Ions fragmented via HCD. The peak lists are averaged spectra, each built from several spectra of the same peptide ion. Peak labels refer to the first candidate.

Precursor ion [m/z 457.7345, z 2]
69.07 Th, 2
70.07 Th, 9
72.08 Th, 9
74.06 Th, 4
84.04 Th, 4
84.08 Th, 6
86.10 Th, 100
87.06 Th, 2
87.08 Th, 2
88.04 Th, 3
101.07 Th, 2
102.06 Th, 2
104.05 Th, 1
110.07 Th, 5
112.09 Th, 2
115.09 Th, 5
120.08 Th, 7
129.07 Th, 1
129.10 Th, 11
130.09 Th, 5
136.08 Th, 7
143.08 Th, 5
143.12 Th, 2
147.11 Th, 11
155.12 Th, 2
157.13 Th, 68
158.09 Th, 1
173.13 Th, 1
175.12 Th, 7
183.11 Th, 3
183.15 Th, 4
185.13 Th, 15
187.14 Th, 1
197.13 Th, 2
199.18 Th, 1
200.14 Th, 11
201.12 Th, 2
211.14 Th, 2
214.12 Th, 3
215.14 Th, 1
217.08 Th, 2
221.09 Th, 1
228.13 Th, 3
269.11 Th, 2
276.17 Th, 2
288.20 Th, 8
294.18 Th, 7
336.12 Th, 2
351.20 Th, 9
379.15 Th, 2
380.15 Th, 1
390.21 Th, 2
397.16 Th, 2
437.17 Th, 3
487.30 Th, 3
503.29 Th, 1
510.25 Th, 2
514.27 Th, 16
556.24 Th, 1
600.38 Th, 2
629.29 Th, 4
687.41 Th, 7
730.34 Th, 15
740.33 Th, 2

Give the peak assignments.
y1 +K 147.11, y2 +F 294.18, y3 +G 351.20, y4 +Y 514.27, y5 +D 629.29, y6 +T 730.34, b2 +AL 185.13, y1-18 129.10, y1-17 130.09, y2-18 276.17, a2 157.13, LT-28 internal 187.14, LT-18 internal 197.13, LT internal 215.14, TD internal 217.08, YG internal 221.09, DYG internal 336.12, TDY internal 380.15, TDYG internal 437.17, imm. T 74.06, imm. K-17 84.08, imm. L/I 86.10, imm. D 88.04, imm. F 120.08, imm. Y 136.08

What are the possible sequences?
{"ALTDYGFK": 0.99}

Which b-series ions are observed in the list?
b2.